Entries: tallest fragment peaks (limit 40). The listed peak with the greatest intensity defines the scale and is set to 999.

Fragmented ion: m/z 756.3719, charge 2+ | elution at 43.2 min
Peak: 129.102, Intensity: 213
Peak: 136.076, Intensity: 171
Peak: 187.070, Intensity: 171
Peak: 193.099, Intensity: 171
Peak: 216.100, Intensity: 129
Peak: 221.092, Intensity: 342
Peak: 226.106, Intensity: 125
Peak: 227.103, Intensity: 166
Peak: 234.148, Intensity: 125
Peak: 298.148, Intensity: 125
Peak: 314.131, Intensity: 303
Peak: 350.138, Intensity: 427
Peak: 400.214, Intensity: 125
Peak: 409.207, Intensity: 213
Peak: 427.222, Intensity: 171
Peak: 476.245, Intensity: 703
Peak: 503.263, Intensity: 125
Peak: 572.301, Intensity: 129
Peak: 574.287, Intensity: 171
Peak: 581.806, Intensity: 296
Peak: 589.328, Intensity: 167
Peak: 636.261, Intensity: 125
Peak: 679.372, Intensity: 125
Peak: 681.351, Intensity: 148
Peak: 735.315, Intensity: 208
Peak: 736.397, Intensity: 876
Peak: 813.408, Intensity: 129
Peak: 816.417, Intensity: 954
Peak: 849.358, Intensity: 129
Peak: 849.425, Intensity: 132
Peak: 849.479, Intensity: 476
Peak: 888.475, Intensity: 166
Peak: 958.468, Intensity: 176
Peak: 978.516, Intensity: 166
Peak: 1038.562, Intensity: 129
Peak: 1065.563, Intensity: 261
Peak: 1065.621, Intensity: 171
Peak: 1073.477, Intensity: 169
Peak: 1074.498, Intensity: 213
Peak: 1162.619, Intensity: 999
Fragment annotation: 234.148 (y2); 476.245 (y4); 589.328 (y5); 736.397 (y6); 849.479 (y7); 978.516 (y8); 1065.563 (y9); 1162.619 (y10); 581.806 (y10^2); 221.092 (b2); 350.138 (b3); 129.102 (y1-H2O); 572.301 (y5-NH3); 193.099 (a2); 187.070 (internal-GE); 216.100 (internal-QS); 227.103 (internal-EP); 314.131 (internal-EPS); 503.263 (internal-FINQ); 574.287 (internal-PSEIF); 136.076 (immonium Y)
Top candidate: YGEPSEIFINQSK [high]
Mods: none; Molecular formula: C68H102N16O23; Mass error: -0.7 ppm; Share of listed intensity explained: 64%; Backbone bonds with an ion: 9 of 12; Measured neutral mass: 1510.729 Da

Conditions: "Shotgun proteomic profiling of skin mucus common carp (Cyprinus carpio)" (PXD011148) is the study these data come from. The analysed material came from Cyprinus carpio. Sample conditions: material: skin mucus; treatment: non-exposed control; group: non-exposed control. Proteins were subjected to digestion with trypsin. Instrument used: TripleTOF 5600.